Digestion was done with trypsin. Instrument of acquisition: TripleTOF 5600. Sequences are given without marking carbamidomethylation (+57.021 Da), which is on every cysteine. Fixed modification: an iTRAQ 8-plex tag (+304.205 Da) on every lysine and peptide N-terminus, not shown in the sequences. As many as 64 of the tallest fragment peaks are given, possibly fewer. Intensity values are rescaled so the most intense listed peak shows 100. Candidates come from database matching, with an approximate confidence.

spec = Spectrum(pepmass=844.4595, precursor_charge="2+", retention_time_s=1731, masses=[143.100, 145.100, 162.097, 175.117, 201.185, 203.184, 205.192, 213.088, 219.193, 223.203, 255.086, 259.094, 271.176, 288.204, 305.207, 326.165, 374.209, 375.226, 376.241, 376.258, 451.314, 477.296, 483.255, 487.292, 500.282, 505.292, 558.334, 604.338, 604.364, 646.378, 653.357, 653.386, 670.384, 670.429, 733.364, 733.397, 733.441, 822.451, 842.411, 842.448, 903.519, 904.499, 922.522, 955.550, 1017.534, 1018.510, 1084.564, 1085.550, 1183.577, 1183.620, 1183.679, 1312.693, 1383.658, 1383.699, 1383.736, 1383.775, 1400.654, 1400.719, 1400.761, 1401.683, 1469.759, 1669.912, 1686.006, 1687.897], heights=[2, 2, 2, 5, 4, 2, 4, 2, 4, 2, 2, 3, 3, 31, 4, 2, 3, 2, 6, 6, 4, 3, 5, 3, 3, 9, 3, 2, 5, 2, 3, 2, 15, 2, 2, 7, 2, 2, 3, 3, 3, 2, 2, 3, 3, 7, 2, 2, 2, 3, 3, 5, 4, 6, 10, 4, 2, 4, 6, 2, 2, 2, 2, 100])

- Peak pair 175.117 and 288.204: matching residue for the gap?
  The separation is 113.087, consistent with leucine or isoleucine (L/I) at residue mass 113.084.

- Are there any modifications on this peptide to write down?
  None.

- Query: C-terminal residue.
  Arginine (R).

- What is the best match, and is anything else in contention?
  {"AEVEIGDGLPDIR": "99%"}

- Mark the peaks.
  {"y1": 175.117, "y2-NH3": 271.176, "y2": 288.204, "a2": 477.296, "y4-NH3": 483.255, "y4": 500.282, "b2": 505.292, "b3": 604.364, "y6-NH3": 653.357, "y6": 670.384, "b4": 733.397, "y8": 842.448, "b6": 903.519, "y10": 1084.564, "y11": 1183.620, "y12": 1312.693, "b11": 1400.719}